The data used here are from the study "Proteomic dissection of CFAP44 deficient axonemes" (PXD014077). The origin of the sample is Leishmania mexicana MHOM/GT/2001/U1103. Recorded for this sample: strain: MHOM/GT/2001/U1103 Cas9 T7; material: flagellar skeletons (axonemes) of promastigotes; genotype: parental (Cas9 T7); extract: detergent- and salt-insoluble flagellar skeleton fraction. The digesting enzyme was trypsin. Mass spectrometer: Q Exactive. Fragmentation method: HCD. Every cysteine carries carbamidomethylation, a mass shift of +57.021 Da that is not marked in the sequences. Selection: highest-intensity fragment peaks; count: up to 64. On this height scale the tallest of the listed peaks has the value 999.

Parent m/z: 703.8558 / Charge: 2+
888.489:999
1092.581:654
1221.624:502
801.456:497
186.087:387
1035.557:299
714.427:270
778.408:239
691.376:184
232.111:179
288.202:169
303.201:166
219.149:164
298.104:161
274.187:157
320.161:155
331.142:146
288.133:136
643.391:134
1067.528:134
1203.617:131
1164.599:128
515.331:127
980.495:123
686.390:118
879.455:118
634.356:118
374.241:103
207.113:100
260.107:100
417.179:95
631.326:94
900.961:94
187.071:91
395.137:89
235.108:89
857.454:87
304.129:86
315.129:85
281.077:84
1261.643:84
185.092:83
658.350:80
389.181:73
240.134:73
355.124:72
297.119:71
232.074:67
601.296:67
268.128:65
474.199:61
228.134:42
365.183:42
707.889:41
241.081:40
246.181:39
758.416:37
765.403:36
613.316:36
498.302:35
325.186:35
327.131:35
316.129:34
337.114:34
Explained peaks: y(2) 288.202; y(4) 515.331; y(5) 643.391; y(6) 714.427; y(7) 801.456; y(8) 888.489; y(9) 1035.557; y(10) 1092.581; y(11) 1221.624; b(2) 186.087; b(3) 315.129; y(4)-NH3 498.302; y(11)-H2O 1203.617; b(3)-H2O 297.119; b(3)-NH3 298.104; b(4)-NH3 355.124; int(EG) 187.071; int(FS-CO) 207.113; int(NI) 228.134; int(FS) 235.108
Peptide call: GQEGFSSAQNILR (confidence 99%)
Modified residues: none; Calculated mass: 1405.6950 Da; Precursor error: +1.5 ppm; Matched intensity: 54%; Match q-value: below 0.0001; Source protein: DNAJ domain protein (LMXM_36_0500, E9ASG7); Location: 220-232; Residues the ladder does not order: G1-Q2, N10-I11, L12-R13